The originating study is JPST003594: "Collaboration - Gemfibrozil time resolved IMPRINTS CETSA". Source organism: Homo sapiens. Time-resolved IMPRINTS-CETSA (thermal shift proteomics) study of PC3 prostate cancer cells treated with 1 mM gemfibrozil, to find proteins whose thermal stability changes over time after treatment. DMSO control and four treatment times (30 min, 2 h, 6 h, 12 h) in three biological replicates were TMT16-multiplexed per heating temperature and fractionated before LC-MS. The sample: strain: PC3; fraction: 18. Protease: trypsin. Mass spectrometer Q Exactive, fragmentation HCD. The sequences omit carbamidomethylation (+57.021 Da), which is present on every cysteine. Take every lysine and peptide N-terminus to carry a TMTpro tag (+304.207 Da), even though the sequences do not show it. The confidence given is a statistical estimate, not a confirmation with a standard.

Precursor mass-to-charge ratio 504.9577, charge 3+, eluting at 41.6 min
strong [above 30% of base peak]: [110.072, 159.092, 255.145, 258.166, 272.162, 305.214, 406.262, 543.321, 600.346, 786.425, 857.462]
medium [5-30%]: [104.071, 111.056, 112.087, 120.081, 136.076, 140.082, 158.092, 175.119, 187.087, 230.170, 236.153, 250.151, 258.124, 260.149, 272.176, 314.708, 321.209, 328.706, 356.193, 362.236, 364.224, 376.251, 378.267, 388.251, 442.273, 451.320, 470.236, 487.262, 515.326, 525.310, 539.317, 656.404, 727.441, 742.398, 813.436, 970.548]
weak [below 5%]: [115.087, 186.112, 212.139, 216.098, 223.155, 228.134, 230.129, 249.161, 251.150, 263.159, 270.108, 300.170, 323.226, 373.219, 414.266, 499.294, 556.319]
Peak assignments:
y(1): 175.119
y(3): 373.219
y(4): 487.262
y(5): 600.346
y(6): 786.425
y(7): 857.462
y(8): 970.548
b(1): 406.262
b(2): 543.321
b(2)(2+): 272.162
b(3): 656.404
b(3)(2+): 328.706
b(4): 727.441
b(4)(2+): 364.224
y(1)-17: 158.092
y(2)-17: 255.145
y(3)-17: 356.193
y(4)-17: 470.236
b(2)-18: 525.310
b(2)-18(2+): 263.159
a(1): 378.267
a(2): 515.326
int. NT: 216.098
int. HL-28: 223.155
int. IN: 228.134
int. AW-28: 230.129
int. HL: 251.150
int. AW: 258.124
int. WI-28: 272.176
int. WI: 300.170
immonium H: 110.072
immonium R-17: 112.087
immonium W: 159.092
whole tag: 305.214
Match: THLAWINTPR (99%)
Calculated monoisotopic mass: 1511.8533 Da
Precursor error: -1.4 ppm
Intensity explained: 72%
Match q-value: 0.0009
Neutral mass: 1511.851 Da
Specificity: one end was not made by the enzyme